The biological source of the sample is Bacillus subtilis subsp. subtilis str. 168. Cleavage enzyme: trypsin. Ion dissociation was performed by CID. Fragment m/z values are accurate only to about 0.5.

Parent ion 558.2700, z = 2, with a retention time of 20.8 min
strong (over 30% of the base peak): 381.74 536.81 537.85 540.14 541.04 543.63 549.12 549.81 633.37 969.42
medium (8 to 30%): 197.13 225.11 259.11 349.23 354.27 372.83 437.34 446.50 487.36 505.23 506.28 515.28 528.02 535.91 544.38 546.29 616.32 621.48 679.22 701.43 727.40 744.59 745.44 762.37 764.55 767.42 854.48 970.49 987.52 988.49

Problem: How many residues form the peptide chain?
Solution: Residues: 9.

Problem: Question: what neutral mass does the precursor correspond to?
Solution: Evaluating 2 × (m/z − 1.00728) gives 1114.525 Da.

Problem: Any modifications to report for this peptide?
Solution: Yes, this peptide carries cyclisation to pyroglutamate on the N-terminus.

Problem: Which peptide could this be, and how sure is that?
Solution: [Gln->pyro-Glu]-QLEEQRSDK
Match confidence: firm, 99%

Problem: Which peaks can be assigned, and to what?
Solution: y3 = 349.23, y4 = 505.23, y5 = 633.37, y6 = 762.37, y6 2+ = 381.74, y7 2+ = 446.50, b2 = 225.11, b3 = 354.27, b6 = 767.42, b7 = 854.48, b8 = 969.42, y5-NH3 = 616.32, y6-H2O 2+ = 372.83, y7-H2O 2+ = 437.34, a2 = 197.13, precursor-H2O 2+ = 549.12, b8 M+1 = 970.49

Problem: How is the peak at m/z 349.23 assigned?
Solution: Assignment for m/z 349.23: y3, i.e. the last 3 residues (SDK), charge 1+.

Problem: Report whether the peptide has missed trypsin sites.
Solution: Missed cleavages: 1; C-terminal to R6.